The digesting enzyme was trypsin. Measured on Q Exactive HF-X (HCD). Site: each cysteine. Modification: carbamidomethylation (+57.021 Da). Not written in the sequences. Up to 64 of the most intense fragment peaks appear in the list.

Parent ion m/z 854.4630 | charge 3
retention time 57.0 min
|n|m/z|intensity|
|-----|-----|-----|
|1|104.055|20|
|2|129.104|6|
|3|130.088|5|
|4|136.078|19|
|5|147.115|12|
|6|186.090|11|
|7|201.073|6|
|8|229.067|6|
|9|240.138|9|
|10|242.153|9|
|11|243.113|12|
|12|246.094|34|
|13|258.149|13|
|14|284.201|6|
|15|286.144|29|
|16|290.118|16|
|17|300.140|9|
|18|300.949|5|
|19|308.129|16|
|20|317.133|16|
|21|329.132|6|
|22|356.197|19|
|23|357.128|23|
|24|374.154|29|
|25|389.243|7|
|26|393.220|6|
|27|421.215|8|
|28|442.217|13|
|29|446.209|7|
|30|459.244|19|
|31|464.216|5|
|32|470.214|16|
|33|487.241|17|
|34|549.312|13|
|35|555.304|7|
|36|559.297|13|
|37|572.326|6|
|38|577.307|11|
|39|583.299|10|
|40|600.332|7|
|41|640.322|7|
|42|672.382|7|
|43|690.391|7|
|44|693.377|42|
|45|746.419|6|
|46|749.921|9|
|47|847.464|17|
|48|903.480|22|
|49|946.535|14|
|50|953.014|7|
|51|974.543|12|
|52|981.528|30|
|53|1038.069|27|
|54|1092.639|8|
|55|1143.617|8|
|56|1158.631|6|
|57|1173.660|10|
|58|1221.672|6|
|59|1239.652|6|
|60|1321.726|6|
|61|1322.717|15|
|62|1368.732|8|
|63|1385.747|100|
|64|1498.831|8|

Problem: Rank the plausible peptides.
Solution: MNAGILGVGSYIPDNIVTNKDLEK (near certain, 98%)

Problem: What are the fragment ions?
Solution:
* 104.055 = immonium M
* 129.104 = y1-H2O
* 130.088 = y1-NH3
* 136.078 = immonium Y
* 147.115 = y1
* 186.090 = internal-NA
* 229.067 = b2-NH3
* 242.153 = internal-AGI
* 243.113 = internal-NAG
* 246.094 = b2
* 258.149 = y2-H2O
* 284.201 = internal-GIL
* 290.118 = internal-GSY-H2O
* 308.129 = internal-GSY
* 317.133 = b3
* 356.197 = internal-NAGI
* 357.128 = b4-NH3
* 374.154 = b4
* 389.243 = y3
* 421.215 = internal-GSYI
* 459.244 = a5
* 470.214 = b5-NH3
* 487.241 = b5
* 572.326 = a6
* 583.299 = b6-NH3
* 600.332 = b6
* 640.322 = b7-NH3
* 693.377 = y12++
* 746.419 = y6
* 749.921 = y13++
* 847.464 = y7
* 903.480 = y16++
* 946.535 = y8
* 953.014 = y17++
* 981.528 = y18++
* 1038.069 = y19++
* 1143.617 = b22++
* 1173.660 = y10
* 1368.732 = y12-NH3
* 1385.747 = y12
* 1498.831 = y13

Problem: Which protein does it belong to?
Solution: Beta-ketoacyl-[acyl-carrier-protein] synthase III (fabH, A0A1D2KCR8, Brochothrix thermosphacta), residues 1 to 24.